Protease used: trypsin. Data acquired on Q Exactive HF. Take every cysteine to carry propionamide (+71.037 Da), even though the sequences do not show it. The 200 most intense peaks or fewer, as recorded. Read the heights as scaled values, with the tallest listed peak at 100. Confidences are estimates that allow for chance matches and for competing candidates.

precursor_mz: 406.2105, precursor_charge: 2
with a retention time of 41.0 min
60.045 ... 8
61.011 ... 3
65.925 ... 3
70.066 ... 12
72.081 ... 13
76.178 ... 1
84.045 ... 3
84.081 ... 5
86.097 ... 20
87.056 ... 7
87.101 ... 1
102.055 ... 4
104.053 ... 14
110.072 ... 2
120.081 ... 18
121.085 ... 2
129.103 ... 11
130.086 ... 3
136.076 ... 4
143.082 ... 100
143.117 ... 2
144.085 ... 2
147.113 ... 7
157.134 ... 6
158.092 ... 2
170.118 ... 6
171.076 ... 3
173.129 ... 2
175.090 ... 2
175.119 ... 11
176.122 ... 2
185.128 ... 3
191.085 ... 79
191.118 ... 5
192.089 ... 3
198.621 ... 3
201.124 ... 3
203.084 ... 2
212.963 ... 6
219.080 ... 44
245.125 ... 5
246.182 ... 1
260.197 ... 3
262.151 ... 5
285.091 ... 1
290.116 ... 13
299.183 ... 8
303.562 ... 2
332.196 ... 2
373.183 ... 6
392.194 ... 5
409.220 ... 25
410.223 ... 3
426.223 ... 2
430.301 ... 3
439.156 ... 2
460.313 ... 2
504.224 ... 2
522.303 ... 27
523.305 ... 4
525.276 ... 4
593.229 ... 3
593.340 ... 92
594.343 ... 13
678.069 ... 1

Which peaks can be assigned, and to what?
175.12 [y1] | 262.15 [y2] | 409.22 [y3] | 522.30 [y4] | 593.34 [y5] | 219.08 [b2] | 290.12 [b3] | 158.09 [y1-NH3] | 245.13 [y2-NH3] | 392.19 [y3-NH3] | 60.05 [a1] | 191.09 [a2] | 157.13 [internal AL-CO] | 175.09 [internal MA-CO] | 185.13 [internal AL] | 203.08 [internal MA] | 332.20 [internal ALF] | 86.10 [immonium L/I] | 104.05 [immonium M] | 120.08 [immonium F] | 87.10 [immonium L/I 13C] | 121.09 [immonium F 13C] | 176.12 [y1 13C] | 192.09 [a2 13C] | 410.22 [y3 13C] | 523.31 [y4 13C] | 594.34 [y5 13C]

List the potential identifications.
#1 SMALFSR	0.99

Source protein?
Arylacetamide deacetylase (AADAC, Q0P5B7), residues 61 to 67.

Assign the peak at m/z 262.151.
You are looking at y2 at m/z 262.151, which corresponds to the last 2 residues (SR), charge 1+.

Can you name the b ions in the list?
b2 and b3.